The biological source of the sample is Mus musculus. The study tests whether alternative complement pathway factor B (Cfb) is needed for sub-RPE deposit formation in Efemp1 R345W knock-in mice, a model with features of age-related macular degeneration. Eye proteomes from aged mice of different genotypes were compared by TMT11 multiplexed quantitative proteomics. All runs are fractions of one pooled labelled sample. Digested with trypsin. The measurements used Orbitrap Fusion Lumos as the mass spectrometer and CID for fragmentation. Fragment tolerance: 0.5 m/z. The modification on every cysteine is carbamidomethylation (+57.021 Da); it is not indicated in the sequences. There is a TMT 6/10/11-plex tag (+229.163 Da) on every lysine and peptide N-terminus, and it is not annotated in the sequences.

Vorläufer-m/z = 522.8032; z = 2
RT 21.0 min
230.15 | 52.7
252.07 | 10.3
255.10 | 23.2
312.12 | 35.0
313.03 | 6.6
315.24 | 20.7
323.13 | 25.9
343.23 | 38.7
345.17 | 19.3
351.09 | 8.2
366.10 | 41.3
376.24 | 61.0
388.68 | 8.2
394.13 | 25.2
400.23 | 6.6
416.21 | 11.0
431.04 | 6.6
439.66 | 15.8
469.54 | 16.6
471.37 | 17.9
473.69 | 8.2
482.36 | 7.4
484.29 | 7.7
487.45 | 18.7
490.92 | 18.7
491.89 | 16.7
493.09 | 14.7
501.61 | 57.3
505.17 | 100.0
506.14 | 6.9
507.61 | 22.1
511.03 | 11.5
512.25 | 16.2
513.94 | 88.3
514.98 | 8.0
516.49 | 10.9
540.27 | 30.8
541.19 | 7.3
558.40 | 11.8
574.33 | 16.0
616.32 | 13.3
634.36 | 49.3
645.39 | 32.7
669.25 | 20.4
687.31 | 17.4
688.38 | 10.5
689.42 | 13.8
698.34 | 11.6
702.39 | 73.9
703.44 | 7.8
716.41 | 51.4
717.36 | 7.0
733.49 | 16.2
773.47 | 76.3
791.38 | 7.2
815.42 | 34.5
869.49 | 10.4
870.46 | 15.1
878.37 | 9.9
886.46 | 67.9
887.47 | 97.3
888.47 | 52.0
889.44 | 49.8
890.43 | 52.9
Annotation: {"400.23": "y(4)+", "574.33": "y(6)+", "702.39": "y(7)+", "343.23": "b(1)+", "471.37": "b(2)+", "558.40": "b(3)+", "645.39": "b(4)+", "716.41": "b(5)+", "773.47": "b(6)+", "870.46": "b(7)+", "540.27": "b(3)-H2O+", "698.34": "b(5)-H2O+", "315.24": "a(1)+", "513.94": "prec-H2O++", "703.44": "y(7)+ iso1", "717.36": "b(5)+ iso1"}
Peptide call: IQSSAGPR
Match confidence: 99%
Other contenders: nothing close
Modified residues: only the fixed ones
Molecular formula: C41[13C]4H78N13[15N]O14
Share of listed intensity explained: 29%
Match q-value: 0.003
Precursor neutral mass: 1043.592 Da